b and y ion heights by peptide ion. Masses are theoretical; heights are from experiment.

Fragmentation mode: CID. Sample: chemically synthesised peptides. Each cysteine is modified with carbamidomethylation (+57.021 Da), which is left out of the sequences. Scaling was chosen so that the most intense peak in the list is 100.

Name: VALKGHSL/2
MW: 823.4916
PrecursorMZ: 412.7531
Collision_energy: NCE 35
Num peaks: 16
132.1019 3 y1
171.1128 31 b2
219.1339 27 y2
271.1583 2 y5²⁺
284.1969 7 b3
303.6897 9 b6²⁺
327.7003 48 y6²⁺
347.2057 61 b7²⁺
356.1928 100 y3
363.2189 49 y7²⁺
469.3133 1 b5
541.3093 27 y5
606.3722 42 b6
654.3933 62 y6
693.4042 7 b7
725.4304 14 y7

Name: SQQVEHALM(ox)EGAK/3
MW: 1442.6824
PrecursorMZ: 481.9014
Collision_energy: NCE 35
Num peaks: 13
216.0979 13 b2
275.1714 1 y3
344.1565 2 b3
355.1668 1 b6²⁺
436.7184 3 y8²⁺
443.2249 2 b4
447.2274 4 b8²⁺
501.2397 4 y9²⁺
551.2494 23 y5
614.8032 100 y11²⁺
664.3334 2 y6
678.8325 1 y12²⁺
735.3705 2 y7

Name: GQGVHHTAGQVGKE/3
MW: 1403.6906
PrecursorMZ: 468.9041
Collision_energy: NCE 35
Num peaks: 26
148.0604 4 y1
186.0873 18 b2
243.1088 2 b3
276.1554 3 y2
308.6512 2 b6²⁺
333.1768 10 y3
342.1772 4 b4
359.1750 6 b7²⁺
395.2087 17 y8²⁺
423.2043 3 b9²⁺
432.2453 10 y4
479.2361 2 b5
487.2336 13 b10²⁺
532.2676 30 y10²⁺
536.7678 24 b11²⁺
560.3038 2 y5
565.2785 17 b12²⁺
581.8018 8 y11²⁺
610.3126 100 y12²⁺
616.2950 5 b6
617.3253 20 y6
629.3260 23 b13²⁺
688.3624 8 y7
788.3798 2 b8
789.4101 5 y8
926.4690 3 y9

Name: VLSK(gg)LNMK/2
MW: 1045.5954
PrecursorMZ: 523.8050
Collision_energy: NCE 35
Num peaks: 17
213.1598 16 b2
271.6685 2 b4²⁺
278.1533 4 y2
300.1918 4 b3
385.2320 2 b6²⁺
392.1962 14 y3
417.7287 56 y6²⁺
450.7522 4 b7²⁺
474.2708 30 y7²⁺
505.2803 33 y4
542.3297 5 b4
655.4138 12 b5
747.4182 9 y5
769.4567 6 b6
834.4502 100 y6
900.4971 9 b7
947.5342 3 y7

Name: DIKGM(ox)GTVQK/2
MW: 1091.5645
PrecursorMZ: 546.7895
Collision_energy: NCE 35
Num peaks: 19
229.1183 1 b2
275.1714 2 y2
357.2133 1 b3
374.2398 2 y3
409.7075 2 b8²⁺
414.2347 1 b4
432.7340 62 y8²⁺
473.7368 2 b9²⁺
475.2875 2 y4
489.2761 100 y9²⁺
532.3090 12 y5
561.2701 2 b5
618.2916 2 b6
679.3444 6 y6
719.3392 4 b7
736.3658 44 y7
818.4077 3 b8
864.4608 10 y8
946.4662 7 b9

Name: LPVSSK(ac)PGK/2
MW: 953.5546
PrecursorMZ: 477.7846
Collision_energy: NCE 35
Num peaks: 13
211.1441 11 b2
301.1870 15 y3
310.2125 7 b3
372.7162 4 y7²⁺
397.2445 3 b4
421.2425 100 y8²⁺
471.2926 1 y4
558.3246 11 y5
645.3566 48 y6
654.3821 7 b6
744.4250 37 y7
808.4564 1 b8
841.4778 8 y8

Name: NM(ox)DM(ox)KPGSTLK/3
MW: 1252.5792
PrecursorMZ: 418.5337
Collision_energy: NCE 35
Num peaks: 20
147.1128 3 y1
181.1259 9 y3²⁺
262.0856 16 b2
301.6790 26 y6²⁺
326.6251 7 b5²⁺
361.2445 7 y3
365.7265 9 y7²⁺
375.1515 4 b6²⁺
377.1125 20 b3
403.6622 6 b7²⁺
439.2442 61 y8²⁺
448.2766 3 y4
496.7577 100 y9²⁺
497.7021 12 b9²⁺
505.2980 9 y5
524.1479 6 b4
554.2441 4 b10²⁺
570.2754 25 y10²⁺
602.3508 26 y6
652.2429 3 b5

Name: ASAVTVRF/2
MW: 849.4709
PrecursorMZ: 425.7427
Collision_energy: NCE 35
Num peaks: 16
159.0764 11 b2
166.0863 20 y1
230.1135 9 b3
311.1896 4 y5²⁺
322.1874 10 y2
329.1819 47 b4
343.2032 14 b7²⁺
346.7081 9 y6²⁺
390.2242 5 y7²⁺
421.2558 10 y3
522.3035 100 y4
529.2980 4 b6
621.3719 32 y5
685.3992 32 b7
692.4090 32 y6
779.4410 2 y7

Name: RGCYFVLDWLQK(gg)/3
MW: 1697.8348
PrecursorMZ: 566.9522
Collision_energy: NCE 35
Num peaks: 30
261.1557 40 y1
269.1155 1 b4²⁺
342.6497 8 b5²⁺
344.6925 4 y4²⁺
374.1605 1 b3
389.2143 32 y2
392.1840 23 b6²⁺
402.2060 7 y5²⁺
448.7260 16 b7²⁺
458.7480 20 y6²⁺
502.2984 16 y3
506.2395 18 b8²⁺
508.2822 11 y7²⁺
537.2238 15 b4
581.8164 2 y8²⁺
599.2791 43 b9²⁺
655.8212 100 b10²⁺
663.3481 4 y9²⁺
684.2922 22 b5
688.3777 14 y4
719.8505 59 b11²⁺
743.3634 6 y10²⁺
771.8741 8 y11²⁺
783.3607 37 b6
803.4046 23 y5
896.4447 6 b7
916.4887 13 y6
1011.4717 6 b8
1015.5571 2 y7
1197.5510 6 b9